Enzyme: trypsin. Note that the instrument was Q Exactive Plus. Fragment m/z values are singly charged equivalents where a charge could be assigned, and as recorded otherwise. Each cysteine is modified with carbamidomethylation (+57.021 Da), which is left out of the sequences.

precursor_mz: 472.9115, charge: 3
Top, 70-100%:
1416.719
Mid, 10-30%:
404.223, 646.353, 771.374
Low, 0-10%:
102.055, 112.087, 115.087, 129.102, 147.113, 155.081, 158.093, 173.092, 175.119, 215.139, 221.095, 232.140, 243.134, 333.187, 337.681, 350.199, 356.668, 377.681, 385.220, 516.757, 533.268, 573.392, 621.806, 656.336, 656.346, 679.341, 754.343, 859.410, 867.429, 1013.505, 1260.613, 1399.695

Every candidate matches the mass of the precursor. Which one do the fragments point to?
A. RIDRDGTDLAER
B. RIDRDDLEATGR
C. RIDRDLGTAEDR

B = RIDRDDLEATGR.

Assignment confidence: near certain, 99%
Peak identities:
imm E: 102.055
imm R-NH3: 112.087
AT-H2O internal: 155.081
y1-NH3: 158.093
AT internal: 173.092
y1: 175.119
LE-CO internal: 215.139
y2: 232.140
LE internal: 243.134
y3: 333.187
b6-NH3++: 377.681
b3: 385.220
y4: 404.223
y9++: 516.757
y5: 533.268
b11++: 621.806
y6: 646.353
b5: 656.346
b6-NH3: 754.343
b6: 771.374
b7-NH3: 867.429
b8: 1013.505
y11: 1260.613
parent: 1416.719